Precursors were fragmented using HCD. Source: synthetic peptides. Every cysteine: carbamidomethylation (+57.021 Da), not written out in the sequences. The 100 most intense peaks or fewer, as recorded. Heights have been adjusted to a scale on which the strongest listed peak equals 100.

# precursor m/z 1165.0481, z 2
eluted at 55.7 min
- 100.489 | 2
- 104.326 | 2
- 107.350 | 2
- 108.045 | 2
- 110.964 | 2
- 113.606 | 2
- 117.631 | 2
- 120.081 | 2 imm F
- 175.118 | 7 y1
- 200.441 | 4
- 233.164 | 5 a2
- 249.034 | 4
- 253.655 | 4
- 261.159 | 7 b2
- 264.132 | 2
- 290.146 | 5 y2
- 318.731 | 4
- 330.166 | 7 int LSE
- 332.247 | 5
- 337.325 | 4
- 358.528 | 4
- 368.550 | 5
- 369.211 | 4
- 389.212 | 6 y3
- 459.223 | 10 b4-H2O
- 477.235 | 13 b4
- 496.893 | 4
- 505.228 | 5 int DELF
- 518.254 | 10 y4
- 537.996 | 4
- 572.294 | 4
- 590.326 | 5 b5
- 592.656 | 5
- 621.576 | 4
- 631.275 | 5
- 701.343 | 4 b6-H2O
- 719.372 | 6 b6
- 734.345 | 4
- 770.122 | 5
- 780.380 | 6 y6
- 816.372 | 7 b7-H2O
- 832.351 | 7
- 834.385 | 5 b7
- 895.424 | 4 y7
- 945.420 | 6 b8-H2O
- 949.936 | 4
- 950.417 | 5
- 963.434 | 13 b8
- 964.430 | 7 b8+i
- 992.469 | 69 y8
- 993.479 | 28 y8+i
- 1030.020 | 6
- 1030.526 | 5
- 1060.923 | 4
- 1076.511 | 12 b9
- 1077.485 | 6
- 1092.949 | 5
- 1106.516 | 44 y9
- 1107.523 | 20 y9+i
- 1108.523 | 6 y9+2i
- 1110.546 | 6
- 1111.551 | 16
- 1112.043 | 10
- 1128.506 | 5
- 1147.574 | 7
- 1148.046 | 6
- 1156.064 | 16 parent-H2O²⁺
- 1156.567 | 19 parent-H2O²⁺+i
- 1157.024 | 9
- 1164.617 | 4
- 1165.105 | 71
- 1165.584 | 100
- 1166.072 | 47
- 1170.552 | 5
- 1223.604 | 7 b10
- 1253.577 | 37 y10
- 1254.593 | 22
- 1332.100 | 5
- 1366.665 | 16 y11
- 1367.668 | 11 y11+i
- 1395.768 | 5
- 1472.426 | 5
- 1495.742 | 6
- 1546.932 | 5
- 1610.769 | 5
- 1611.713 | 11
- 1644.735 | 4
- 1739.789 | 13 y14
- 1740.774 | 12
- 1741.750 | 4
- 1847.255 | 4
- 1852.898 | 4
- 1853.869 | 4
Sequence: FLSEIEDELFNPDYVEVDR
Reliability: high, 99%
Molecular formula: C105H153N23O37
Calculated monoisotopic mass: 2328.0798 Da
Error: +0.8 ppm
Explained intensity: 46%